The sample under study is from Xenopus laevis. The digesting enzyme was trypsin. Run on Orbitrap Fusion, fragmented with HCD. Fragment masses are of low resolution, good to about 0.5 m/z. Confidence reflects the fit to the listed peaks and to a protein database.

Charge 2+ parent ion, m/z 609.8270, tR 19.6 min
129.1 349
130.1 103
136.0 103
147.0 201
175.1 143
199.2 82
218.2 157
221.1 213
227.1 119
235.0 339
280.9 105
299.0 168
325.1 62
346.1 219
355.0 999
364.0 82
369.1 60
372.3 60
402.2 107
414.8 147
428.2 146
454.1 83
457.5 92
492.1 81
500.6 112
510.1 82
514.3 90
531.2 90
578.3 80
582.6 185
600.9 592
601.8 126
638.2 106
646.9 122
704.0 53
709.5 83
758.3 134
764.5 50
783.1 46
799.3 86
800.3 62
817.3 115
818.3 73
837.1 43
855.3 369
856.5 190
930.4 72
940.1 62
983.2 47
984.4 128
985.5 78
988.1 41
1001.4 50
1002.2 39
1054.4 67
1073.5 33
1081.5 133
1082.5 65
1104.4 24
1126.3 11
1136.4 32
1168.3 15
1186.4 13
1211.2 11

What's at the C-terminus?
The residue is lysine (K).

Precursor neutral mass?
1217.639 Da, found by subtracting 1.00728 from the m/z and multiplying the difference by 2.

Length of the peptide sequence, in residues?
Length: 12 residues.

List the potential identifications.
HPEPGAVELAAK, secure

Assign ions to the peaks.
129.1 y1-18, 147.0 y1, 218.2 y2, 235.0 b2, 346.1 b3-18, 364.0 b3, 402.2 y4, 428.2 y9^2+, 514.3 y5-17, 531.2 y5, 600.9 parent-18^2+, 758.3 y8, 799.3 b8-18, 817.3 b8, 818.3 b8 isotope, 855.3 y9, 856.5 y9 isotope, 930.4 b9, 984.4 y10, 985.5 y10 isotope, 1001.4 b10, 1002.2 b10 isotope, 1054.4 b11-18, 1081.5 y11, 1082.5 y11 isotope

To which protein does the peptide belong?
Multifunctional protein CAD (cad.L, A0A8J1KQN7), residues 2048 to 2059; the same sequence is also encoded elsewhere (other genes: 1).

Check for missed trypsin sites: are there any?
None were missed.

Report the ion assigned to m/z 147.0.
Ion y1 is the peak at m/z 147.0: the last residue (K), charge 1+.